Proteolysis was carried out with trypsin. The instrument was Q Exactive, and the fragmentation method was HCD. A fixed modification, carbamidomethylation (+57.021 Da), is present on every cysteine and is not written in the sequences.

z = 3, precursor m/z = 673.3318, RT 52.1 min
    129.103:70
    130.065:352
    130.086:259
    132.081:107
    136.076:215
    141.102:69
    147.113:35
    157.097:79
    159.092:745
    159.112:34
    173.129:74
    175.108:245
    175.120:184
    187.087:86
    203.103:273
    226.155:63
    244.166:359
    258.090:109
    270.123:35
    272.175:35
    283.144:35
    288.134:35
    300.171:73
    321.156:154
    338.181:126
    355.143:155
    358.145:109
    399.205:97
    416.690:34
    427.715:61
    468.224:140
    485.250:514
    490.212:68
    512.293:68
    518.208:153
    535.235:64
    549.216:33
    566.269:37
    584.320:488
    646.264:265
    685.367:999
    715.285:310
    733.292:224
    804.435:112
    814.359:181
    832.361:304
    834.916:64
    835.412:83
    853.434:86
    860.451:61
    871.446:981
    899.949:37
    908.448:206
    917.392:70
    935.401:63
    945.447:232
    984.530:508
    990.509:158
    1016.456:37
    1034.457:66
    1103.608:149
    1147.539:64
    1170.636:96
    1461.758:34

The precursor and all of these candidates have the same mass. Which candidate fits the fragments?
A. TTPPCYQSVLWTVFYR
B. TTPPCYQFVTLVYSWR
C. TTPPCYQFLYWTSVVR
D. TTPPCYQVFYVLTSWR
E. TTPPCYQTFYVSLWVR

Best fit: A
b and y ions matched: 14 for A, 6 for B, 6 for C, 5 for D and 5 for E.

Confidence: 0.99
Annotation: 175.12 = y1 | 338.18 = y2 | 485.25 = y3 | 584.32 = y4 | 685.37 = y5 | 871.45 = y6 | 984.53 = y7 | 1170.64 = y9 | 1461.76 = y11 | 908.45 = y14(2+) | 203.10 = b2 | 935.40 = b8 | 1034.46 = b9 | 1147.54 = b10 | 321.16 = y2-NH3 | 468.22 = y3-NH3 | 853.43 = y6-H2O | 427.72 = y6-NH3(2+) | 917.39 = b8-H2O | 1016.46 = b9-H2O | 175.11 = a2 | 258.09 = PC internal | 270.12 = WT-H2O internal | 272.18 = LW-CO internal | 288.13 = WT internal | 300.17 = LW internal | 355.14 = PPC internal | 518.21 = PPCY internal | 549.22 = PCYQ internal | 646.26 = PPCYQ internal | 733.29 = PPCYQS internal | 136.08 = Y immonium | 159.09 = W immonium